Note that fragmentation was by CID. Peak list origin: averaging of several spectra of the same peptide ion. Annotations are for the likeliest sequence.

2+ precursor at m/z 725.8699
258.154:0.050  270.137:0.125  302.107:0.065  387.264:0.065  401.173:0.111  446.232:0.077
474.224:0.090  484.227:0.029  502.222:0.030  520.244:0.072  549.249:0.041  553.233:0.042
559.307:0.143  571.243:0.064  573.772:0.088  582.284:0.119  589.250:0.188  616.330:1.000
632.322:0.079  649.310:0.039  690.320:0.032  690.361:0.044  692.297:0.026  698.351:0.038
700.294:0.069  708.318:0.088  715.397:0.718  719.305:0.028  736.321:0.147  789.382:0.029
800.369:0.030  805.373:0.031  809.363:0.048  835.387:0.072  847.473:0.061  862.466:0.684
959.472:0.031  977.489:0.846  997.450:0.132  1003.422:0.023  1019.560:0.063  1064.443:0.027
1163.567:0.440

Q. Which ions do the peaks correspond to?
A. b3-H2O at 270.137; int. WD at 302.107; y3 at 387.264; int. VWD at 401.173; a4 at 446.232; b4 at 474.224; int. TVWD at 502.222; y5 at 559.307; b5-H2O at 571.243; y10-NH3++ at 573.772; y10++ at 582.284; b5 at 589.250; y6 at 616.330; a6 at 708.318; y7 at 715.397; b6 at 736.321; b7 at 835.387; y8 at 862.466; y9-H2O at 959.472; y9 at 977.489; b10 at 1064.443; y10 at 1163.567

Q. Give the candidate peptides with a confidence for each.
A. STVWDFVGGDLVR [high]

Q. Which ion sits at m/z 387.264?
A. Peak m/z 387.264 -> y3: the last 3 residues (LVR), charge 1+.

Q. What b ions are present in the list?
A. b4, b5, b6, b7 and b10.

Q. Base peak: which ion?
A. m/z 616.330 is identified as y6, representing the last 6 residues (GGDLVR), charge 1+.